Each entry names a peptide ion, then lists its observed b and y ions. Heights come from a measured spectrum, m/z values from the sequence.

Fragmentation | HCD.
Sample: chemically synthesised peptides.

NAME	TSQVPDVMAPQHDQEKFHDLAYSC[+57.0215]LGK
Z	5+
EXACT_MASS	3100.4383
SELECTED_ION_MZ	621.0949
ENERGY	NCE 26
mz:147.1128 int:5 y1
mz:159.1128 int:1 y3^2+
mz:189.0870 int:13 b2
mz:204.1343 int:6 y2
mz:317.1456 int:21 b3
mz:317.2183 int:2 y3
mz:364.1758 int:5 y6^2+
mz:416.2140 int:43 b4
mz:477.2490 int:2 y4
mz:564.2810 int:10 y5
mz:565.9435 int:1 y14^3+
mz:582.2793 int:8 y10^2+
mz:604.2858 int:4 y15^3+
mz:628.2937 int:22 b6
mz:646.3086 int:1 b12^2+
mz:649.9721 int:6 y16^3+
mz:655.8135 int:4 y11^2+
mz:692.6583 int:2 y17^3+
mz:719.8610 int:3 y12^2+
mz:725.0092 int:100 y18^3+
mz:727.3444 int:45 y6
mz:727.3621 int:45 b7
mz:748.6882 int:63 y19^3+
mz:784.3823 int:4 y13^2+
mz:792.3684 int:53 y20^3+
mz:792.3743 int:53 b21^3+
mz:798.3815 int:13 y7
mz:825.3912 int:13 y21^3+
mz:848.4116 int:3 y14^2+
mz:858.4026 int:8 b8
mz:863.7335 int:9 y22^3+
mz:896.0845 int:19 y23^3+
mz:896.4202 int:27 b16^2+
mz:905.9250 int:3 y15^2+
mz:911.4655 int:4 y8
mz:929.4397 int:3 b9
mz:974.4545 int:6 y16^2+
mz:1026.4924 int:3 y9
mz:1087.0103 int:7 y18^2+

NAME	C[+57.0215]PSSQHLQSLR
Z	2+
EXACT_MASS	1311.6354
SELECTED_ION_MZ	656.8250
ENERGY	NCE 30
mz:175.1190 int:45 y1
mz:258.0907 int:16 b2
mz:345.1227 int:21 b3
mz:375.2350 int:44 y3
mz:503.2936 int:72 y4
mz:528.2833 int:71 y9^2+
mz:560.2133 int:16 b5
mz:576.8096 int:100 y10^2+
mz:616.3777 int:64 y5
mz:753.4366 int:86 y6
mz:881.4952 int:45 y7
mz:968.5272 int:63 y8
mz:1055.5592 int:88 y9

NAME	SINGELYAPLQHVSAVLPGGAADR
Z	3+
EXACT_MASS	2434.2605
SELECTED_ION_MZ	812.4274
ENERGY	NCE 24
mz:175.1190 int:6 y1
mz:201.1234 int:25 b2
mz:290.1459 int:1 y2
mz:315.1663 int:14 b3
mz:322.1616 int:19 y7^2+
mz:361.1830 int:1 y3
mz:372.1878 int:7 b4
mz:378.7036 int:4 y8^2+
mz:432.2201 int:1 y4
mz:489.2416 int:1 y5
mz:501.2303 int:17 b5
mz:546.2631 int:4 y6
mz:614.3144 int:10 b6
mz:625.3360 int:6 y13^2+
mz:643.3158 int:90 y7
mz:689.3653 int:4 y14^2+
mz:711.8724 int:1 b13^2+
mz:745.9073 int:2 y15^2+
mz:755.3884 int:1 b14^2+
mz:756.3999 int:21 y8
mz:777.3777 int:4 b7
mz:790.9070 int:4 b15^2+
mz:794.4337 int:100 y16^2+
mz:829.9523 int:82 y17^2+
mz:840.4412 int:7 b16^2+
mz:848.4149 int:6 b8
mz:855.4683 int:9 y9
mz:896.9832 int:5 b17^2+
mz:911.4839 int:98 y18^2+
mz:926.5054 int:7 y10
mz:968.0260 int:65 y19^2+
mz:1013.5374 int:24 y11
mz:1032.5472 int:12 y20^2+
mz:1061.0580 int:27 y21^2+
mz:1112.6058 int:6 y12
mz:1118.0795 int:32 y22^2+
mz:1186.6102 int:1 b11
mz:1249.6648 int:5 y13
mz:1377.7234 int:1 y14
mz:1422.7375 int:1 b13
mz:1490.8074 int:1 y15
mz:1509.7697 int:1 b14
mz:1587.8601 int:2 y16
mz:1658.8973 int:1 y17
mz:1679.8751 int:1 b16
mz:1792.9592 int:1 b17

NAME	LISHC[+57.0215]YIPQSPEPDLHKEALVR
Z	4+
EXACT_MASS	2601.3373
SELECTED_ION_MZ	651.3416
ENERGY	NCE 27
mz:175.1190 int:5 y1
mz:468.5929 int:20 y12^3+
mz:483.2982 int:16 y8^2+
mz:492.7522 int:3 b8^2+
mz:497.6036 int:3 y13^3+
mz:572.6407 int:90 y15^3+
mz:589.3380 int:53 y10^2+
mz:600.2975 int:6 b10^2+
mz:611.2970 int:3 b5
mz:653.8593 int:6 y11^2+
mz:702.3857 int:100 y12^2+
mz:745.9017 int:81 y13^2+
mz:774.3604 int:50 b6
mz:809.9310 int:5 y14^2+
mz:858.4574 int:72 y15^2+
mz:887.4444 int:88 b7
mz:1177.6688 int:6 y10

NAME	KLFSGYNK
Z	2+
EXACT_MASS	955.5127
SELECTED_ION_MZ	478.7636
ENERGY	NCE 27
mz:147.1128 int:11 y1
mz:242.1863 int:11 b2
mz:261.1557 int:13 y2
mz:358.1741 int:1 y6^2+
mz:389.2547 int:6 b3
mz:424.2191 int:3 y3
mz:476.2867 int:2 b4
mz:481.2405 int:9 y4
mz:533.3082 int:2 b5
mz:568.2725 int:26 y5
mz:696.3715 int:9 b6
mz:715.3409 int:100 y6
mz:810.4145 int:9 b7
mz:828.4250 int:70 y7

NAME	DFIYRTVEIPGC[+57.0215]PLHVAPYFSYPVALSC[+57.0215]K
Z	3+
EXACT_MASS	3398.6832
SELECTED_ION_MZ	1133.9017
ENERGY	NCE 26
mz:147.1128 int:7 y1
mz:307.1435 int:18 y2
mz:394.1755 int:27 y3
mz:507.2596 int:11 y4
mz:578.2966 int:22 y5
mz:774.4178 int:52 y7
mz:869.9347 int:19 y15^2+
mz:895.4672 int:10 b7
mz:899.9509 int:98 b15^2+
mz:937.4811 int:13 y8
mz:949.4851 int:76 b16^2+
mz:975.0031 int:9 y17^2+
mz:985.0037 int:100 b17^2+
mz:1024.5098 int:31 b8
mz:1024.5132 int:31 y9
mz:1132.0555 int:26 y20^2+
mz:1137.5939 int:82 b9
mz:1188.5959 int:11 b20^2+
mz:1188.5975 int:11 y21^2+
mz:1253.1189 int:7 y22^2+
mz:1313.6436 int:17 b22^2+
mz:1411.7042 int:10 b24^2+
mz:1431.6978 int:84 y12
mz:1451.6987 int:14 b12
mz:1502.7349 int:57 y13
mz:1503.7648 int:60 b26^2+
mz:1601.8032 int:16 y14
mz:1661.8356 int:23 b14

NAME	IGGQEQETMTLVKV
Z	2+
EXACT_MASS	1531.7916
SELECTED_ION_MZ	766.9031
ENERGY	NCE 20
mz:171.1128 int:6 b2
mz:228.1343 int:3 b3
mz:246.1812 int:100 y2
mz:345.2496 int:28 y3
mz:356.1928 int:17 b4
mz:458.3337 int:24 y4
mz:485.2354 int:17 b5
mz:559.3813 int:22 y5
mz:613.2940 int:7 b6
mz:653.3396 int:4 y11^2+
mz:681.8503 int:17 y12^2+
mz:690.4219 int:10 y6
mz:710.3610 int:21 y13^2+
mz:742.3366 int:10 b7
mz:791.4695 int:20 y7
mz:843.3843 int:4 b8
mz:920.5121 int:19 y8
mz:974.4247 int:10 b9
mz:1048.5707 int:25 y9
mz:1075.4724 int:11 b10
mz:1177.6133 int:25 y10
mz:1188.5565 int:15 b11
mz:1287.6249 int:48 b12
mz:1305.6719 int:3 y11
mz:1362.6934 int:4 y12
mz:1419.7148 int:7 y13

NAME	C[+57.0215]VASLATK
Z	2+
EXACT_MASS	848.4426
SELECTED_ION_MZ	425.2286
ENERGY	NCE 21
mz:147.1128 int:13 y1
mz:248.1605 int:5 y2
mz:260.1064 int:29 b2
mz:319.1976 int:4 y3
mz:331.1435 int:6 b3
mz:432.2816 int:5 y4
mz:519.3137 int:15 y5
mz:590.3508 int:100 y6
mz:689.4192 int:7 y7
mz:703.3444 int:5 b7

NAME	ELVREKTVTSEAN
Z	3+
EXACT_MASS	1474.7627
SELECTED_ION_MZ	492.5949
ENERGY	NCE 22
mz:133.0608 int:100 y1
mz:204.0979 int:18 y2
mz:243.1339 int:3 b2
mz:333.1405 int:1 y3
mz:342.2024 int:1 b3
mz:420.1725 int:1 y4
mz:428.7480 int:1 b7^2+
mz:478.2822 int:1 b8^2+
mz:498.3035 int:1 b4
mz:521.2202 int:1 y5
mz:528.8060 int:2 b9^2+
mz:567.7911 int:1 y10^2+
mz:572.3220 int:3 b10^2+
mz:617.3253 int:2 y11^2+
mz:627.3461 int:1 b5
mz:636.8433 int:24 b11^2+
mz:672.3619 int:42 b12^2+
mz:673.8674 int:1 y12^2+
mz:755.4410 int:1 b6
mz:856.4887 int:1 b7
mz:955.5571 int:1 b8
mz:1056.6047 int:1 b9